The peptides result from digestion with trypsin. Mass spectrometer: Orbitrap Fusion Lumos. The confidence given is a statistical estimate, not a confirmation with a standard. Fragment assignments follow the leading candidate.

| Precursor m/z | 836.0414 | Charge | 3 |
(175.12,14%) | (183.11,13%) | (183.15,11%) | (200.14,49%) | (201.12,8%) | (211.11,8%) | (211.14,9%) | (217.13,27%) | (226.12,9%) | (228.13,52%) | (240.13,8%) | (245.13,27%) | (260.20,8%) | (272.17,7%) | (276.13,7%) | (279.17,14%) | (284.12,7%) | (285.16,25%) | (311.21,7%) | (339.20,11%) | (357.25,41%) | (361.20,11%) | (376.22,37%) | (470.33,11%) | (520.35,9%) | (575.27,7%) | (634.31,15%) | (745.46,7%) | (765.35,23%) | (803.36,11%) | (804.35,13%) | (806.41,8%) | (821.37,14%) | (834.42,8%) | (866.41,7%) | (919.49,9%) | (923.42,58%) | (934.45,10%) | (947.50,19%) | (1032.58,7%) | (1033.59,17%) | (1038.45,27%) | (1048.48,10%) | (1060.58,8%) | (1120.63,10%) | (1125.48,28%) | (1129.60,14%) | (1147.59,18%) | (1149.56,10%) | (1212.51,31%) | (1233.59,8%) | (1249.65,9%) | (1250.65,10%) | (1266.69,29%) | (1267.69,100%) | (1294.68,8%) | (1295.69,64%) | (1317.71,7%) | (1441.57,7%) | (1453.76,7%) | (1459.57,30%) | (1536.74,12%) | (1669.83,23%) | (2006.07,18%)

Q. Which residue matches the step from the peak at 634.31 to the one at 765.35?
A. The gap amounts to 131.04; the matching residue is methionine (M) at residue mass 131.04.

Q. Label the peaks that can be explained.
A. y1 175.12 | b2-H2O 183.11 | b2 201.12 | y2 361.20 | y4 634.31 | y5 765.35 | b7-H2O 803.36 | b7 821.37 | y7 923.42 | b8 934.45 | y8 1038.45 | y9 1125.48 | y10 1212.51 | y12-H2O 1441.57 | y12 1459.57

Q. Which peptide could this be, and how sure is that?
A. LSYDDLNLISC(+57.02)SSDGTMC(+57.02)IWR [confident]

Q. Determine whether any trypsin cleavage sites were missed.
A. No missed cleavages.